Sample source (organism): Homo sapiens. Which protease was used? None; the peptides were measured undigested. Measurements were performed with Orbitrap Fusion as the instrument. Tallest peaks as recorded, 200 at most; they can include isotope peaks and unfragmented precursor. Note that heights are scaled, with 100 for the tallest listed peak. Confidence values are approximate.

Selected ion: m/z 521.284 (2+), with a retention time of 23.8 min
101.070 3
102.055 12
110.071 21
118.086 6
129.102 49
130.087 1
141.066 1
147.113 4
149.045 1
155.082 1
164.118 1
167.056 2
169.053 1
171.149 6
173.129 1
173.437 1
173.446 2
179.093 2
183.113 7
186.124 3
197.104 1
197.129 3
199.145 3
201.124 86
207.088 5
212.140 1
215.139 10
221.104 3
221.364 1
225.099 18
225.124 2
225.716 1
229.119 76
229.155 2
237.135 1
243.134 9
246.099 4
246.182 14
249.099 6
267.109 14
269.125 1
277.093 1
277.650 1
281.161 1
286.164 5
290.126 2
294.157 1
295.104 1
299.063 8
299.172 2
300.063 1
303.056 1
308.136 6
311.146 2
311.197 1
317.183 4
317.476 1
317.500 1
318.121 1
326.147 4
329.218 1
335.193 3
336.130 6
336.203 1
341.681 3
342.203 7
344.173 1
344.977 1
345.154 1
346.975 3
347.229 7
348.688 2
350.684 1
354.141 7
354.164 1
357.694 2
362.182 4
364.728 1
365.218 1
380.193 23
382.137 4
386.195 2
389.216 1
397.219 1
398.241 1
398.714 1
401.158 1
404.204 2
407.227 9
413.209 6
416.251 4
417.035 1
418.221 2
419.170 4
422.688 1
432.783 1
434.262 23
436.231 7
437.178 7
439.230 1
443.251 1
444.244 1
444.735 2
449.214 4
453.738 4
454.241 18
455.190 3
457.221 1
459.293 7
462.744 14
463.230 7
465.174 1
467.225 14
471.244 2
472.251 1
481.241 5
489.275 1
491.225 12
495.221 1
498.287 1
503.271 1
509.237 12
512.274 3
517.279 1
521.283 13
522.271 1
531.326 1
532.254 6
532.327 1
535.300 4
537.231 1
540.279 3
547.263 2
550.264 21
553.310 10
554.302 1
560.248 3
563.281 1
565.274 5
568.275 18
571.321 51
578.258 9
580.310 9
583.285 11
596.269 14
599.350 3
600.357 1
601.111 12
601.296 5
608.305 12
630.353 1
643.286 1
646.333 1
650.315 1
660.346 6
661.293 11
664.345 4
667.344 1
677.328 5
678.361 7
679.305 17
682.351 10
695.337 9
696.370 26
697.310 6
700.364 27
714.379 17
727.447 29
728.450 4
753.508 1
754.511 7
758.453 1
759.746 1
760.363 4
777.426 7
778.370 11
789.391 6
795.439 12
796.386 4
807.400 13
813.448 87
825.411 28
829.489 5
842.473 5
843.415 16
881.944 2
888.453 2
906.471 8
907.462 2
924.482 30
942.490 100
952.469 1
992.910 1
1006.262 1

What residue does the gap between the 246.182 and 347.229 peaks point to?
The match is threonine (T): gap 101.047, residue mass 101.048.

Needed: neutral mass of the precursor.
1040.553 Da, the result of (m/z minus 1.00728) times 2.

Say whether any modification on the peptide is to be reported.
No modification to report.

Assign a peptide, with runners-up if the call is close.
  VELEHSTKV - very strong, 99%

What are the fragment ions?
imm. E 102.055, imm. H 110.071, y1 118.086, HS-CO internal 197.104, a2 201.124, HS-H2O internal 207.088, EL-CO internal 215.139, HS internal 225.099, EL-H2O internal 225.124, b2 229.119, y2-NH3 229.155, EL internal 243.134, y2 246.182, EH-H2O internal 249.099, EH internal 267.109, y5-NH3(2+) 277.650, y5(2+) 286.164, STK-H2O internal 299.172, HST-H2O internal 308.136, STK internal 317.183, HST internal 326.147, y3-H2O 329.218, EHS-H2O internal 336.130, y6-H2O(2+) 341.681, b3 342.203, y3 347.229, y6(2+) 350.684, EHS internal 354.141, LEH-H2O internal 362.182, LEH internal 380.193, y7-NH3(2+) 398.714, y7(2+) 407.227, y4-H2O 416.251, y4 434.262, a4 443.251, b8-H2O(2+) 453.738, HSTK internal 454.241, EHST internal 455.190, b8(2+) 462.744, LEHS internal 467.225, b4 471.244, b4 iso1 472.251, ELEH internal 509.237, prec-H2O(2+) 512.274, prec(2+) 521.283, y5-H2O 553.310, y5 571.321, a5 580.310, b5 608.305, a6 667.344, b6-H2O 677.328, y6-H2O 682.351, b6 695.337, y6 700.364, b7-H2O 778.370, y7-H2O 795.439, b7 796.386, y7 813.448, b8-H2O 906.471, b8-NH3 907.462, b8 924.482, y8 942.490